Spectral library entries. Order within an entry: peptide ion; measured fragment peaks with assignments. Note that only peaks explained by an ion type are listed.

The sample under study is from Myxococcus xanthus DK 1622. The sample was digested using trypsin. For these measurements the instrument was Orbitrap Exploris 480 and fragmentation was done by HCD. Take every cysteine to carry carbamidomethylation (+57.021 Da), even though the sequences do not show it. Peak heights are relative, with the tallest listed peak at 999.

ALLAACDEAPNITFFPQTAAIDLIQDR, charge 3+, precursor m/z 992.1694
298.21 80 b3
327.16 65 internal-PQT
369.25 96 b4
418.21 56 y3
440.28 67 b5
469.24 82 internal-PQTAA
644.37 109 y5
670.86 450 y12++
697.34 67 b7-H2O
744.40 133 y13++
759.40 158 y6
844.38 121 b8
872.49 188 y7
915.42 313 b9
943.53 250 y8
1014.56 200 y9
1115.60 233 y10
1322.65 84 b13-H2O
1323.66 106 b13-H2O 13C
1340.71 999 y12
1487.79 192 y13
1634.84 117 y14
Confidence in the match: near certain, 99%